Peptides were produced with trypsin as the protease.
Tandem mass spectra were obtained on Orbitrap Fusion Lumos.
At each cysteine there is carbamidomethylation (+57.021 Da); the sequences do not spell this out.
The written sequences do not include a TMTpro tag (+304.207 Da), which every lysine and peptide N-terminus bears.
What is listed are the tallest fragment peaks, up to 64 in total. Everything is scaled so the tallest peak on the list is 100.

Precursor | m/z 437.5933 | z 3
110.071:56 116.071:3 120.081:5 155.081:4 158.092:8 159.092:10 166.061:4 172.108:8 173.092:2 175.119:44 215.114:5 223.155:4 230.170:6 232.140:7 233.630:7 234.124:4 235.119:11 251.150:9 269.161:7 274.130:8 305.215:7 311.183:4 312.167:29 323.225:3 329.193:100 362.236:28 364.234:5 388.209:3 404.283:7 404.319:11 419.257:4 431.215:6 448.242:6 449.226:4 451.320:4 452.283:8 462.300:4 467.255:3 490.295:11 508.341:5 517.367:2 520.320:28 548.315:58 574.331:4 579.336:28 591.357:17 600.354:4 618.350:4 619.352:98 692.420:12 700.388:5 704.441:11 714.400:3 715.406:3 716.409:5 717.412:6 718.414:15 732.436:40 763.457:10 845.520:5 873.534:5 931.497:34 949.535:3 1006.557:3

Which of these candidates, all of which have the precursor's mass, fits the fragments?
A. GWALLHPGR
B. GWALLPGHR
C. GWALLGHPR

The answer is GWALLHPGR, option A.

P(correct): 99%
Peak assignments:
H immonium 110.071
internal PG 155.081
y1-NH3 158.092
W immonium 159.092
y1 175.119
y2-NH3 215.114
internal LH-CO 223.155
y2 232.140
y4++ 233.630
internal HP 235.119
internal LH 251.150
whole tag 305.215
y3-H2O 311.183
y3-NH3 312.167
y3 329.193
b1 362.236
internal LLH 364.234
y4-H2O 448.242
y4-NH3 449.226
a2 520.320
b2 548.315
y5 579.336
a3 591.357
b3 619.352
y6 692.420
a4 704.441
b4 732.436
y7 763.457
b5 845.520
y8 949.535